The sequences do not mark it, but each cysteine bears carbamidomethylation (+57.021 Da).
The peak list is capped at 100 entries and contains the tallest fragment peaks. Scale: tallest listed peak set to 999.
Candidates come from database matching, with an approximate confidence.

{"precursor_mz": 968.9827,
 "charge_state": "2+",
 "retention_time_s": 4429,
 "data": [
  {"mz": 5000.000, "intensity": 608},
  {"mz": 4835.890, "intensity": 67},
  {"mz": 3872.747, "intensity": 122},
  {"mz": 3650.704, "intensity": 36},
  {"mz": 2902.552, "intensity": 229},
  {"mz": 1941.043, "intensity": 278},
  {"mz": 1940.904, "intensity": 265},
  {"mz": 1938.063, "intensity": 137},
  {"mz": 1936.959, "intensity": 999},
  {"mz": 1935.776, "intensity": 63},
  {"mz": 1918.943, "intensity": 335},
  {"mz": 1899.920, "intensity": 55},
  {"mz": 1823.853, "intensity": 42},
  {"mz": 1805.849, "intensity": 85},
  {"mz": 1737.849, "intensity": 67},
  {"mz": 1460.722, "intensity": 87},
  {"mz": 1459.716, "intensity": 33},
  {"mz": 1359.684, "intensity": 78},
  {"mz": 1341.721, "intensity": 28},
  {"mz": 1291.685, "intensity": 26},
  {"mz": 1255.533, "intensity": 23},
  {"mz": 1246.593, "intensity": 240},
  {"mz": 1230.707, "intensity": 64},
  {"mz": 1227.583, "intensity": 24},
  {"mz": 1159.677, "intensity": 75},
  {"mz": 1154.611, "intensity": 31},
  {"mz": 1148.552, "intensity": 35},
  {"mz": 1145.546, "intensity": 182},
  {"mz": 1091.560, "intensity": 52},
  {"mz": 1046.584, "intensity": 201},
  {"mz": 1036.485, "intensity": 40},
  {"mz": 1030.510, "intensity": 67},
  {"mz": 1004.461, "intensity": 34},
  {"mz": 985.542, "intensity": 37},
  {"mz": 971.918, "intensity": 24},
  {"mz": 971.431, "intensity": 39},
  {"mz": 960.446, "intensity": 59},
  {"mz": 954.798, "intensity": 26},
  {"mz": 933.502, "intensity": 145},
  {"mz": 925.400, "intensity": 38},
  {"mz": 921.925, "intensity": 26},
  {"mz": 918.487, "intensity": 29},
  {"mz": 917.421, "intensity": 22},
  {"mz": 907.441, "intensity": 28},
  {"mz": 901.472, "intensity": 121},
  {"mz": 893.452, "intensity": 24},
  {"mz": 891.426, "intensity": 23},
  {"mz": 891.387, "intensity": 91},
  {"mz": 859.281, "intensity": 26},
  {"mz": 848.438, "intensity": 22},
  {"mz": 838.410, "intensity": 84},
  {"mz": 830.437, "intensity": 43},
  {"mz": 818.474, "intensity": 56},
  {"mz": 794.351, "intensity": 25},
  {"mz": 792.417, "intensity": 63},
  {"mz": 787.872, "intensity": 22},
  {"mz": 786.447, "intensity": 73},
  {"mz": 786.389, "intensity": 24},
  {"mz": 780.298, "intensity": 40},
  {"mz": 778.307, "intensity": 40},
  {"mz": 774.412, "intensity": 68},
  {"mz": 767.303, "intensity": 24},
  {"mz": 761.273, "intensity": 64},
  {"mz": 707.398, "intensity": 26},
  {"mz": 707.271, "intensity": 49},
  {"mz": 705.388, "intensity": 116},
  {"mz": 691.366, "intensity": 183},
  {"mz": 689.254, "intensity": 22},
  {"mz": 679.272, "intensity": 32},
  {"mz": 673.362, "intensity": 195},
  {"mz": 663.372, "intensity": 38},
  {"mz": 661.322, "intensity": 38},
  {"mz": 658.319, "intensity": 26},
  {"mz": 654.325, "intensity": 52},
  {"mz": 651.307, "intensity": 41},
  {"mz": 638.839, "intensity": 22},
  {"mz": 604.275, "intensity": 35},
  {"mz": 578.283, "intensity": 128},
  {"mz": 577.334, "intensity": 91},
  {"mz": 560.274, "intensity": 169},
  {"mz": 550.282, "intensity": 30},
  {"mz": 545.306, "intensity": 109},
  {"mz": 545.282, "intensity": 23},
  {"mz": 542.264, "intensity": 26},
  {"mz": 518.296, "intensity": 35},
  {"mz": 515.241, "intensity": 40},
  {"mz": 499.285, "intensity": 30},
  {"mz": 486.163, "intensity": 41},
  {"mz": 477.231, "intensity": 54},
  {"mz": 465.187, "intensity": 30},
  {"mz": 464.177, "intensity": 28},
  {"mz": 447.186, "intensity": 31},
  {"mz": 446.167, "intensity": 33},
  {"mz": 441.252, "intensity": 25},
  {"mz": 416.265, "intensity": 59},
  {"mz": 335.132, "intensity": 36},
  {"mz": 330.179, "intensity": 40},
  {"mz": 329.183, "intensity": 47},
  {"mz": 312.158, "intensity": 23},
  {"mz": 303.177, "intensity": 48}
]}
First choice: ISFETLTDEDIQEIQR
Confidence: about even
Lower-ranked matches: ISFETLTDEDIQELQR (about even)
Observed mass: 1935.951 Da
Peak identities for the first candidate:
- y2, 303.177
- b3-H2O, 330.179
- y3, 416.265
- b4, 477.231
- y4, 545.306
- b5-H2O, 560.274
- b5, 578.283
- a6, 663.372
- y5, 673.362
- b6, 691.366
- b7-H2O, 774.412
- y13-H2O 2+, 786.389
- y6, 786.447
- b7, 792.417
- y7, 901.472
- b8, 907.441
- y8, 1030.510
- b9, 1036.485
- y9, 1145.546
- y10, 1246.593
- y11, 1359.684
- y12, 1460.722
- y15-H2O, 1805.849
- y15, 1823.853
- precursor, 1936.959

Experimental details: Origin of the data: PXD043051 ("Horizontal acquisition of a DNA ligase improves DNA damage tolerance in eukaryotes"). Organism(s): Adineta vaga. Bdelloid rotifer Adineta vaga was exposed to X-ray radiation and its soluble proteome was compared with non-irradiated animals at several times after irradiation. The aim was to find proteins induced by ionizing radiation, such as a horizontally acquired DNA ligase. Recorded for this sample: material: whole animal soluble protein extract. Proteolytic enzyme: trypsin. The measurements were made on timsTOF Pro.